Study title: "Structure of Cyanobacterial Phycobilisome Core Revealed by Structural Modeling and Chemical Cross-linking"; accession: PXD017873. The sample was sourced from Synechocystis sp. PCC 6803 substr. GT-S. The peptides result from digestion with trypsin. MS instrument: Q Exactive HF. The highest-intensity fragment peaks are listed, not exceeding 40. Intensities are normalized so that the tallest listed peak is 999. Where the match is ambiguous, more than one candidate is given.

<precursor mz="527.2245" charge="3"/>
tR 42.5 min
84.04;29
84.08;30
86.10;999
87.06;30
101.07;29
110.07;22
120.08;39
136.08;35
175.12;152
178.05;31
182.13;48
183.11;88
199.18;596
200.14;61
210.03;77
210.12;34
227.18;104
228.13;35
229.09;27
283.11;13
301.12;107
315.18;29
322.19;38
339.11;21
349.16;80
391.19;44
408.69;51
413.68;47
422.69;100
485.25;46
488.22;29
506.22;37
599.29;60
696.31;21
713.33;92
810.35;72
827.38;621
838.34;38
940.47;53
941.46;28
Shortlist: unknown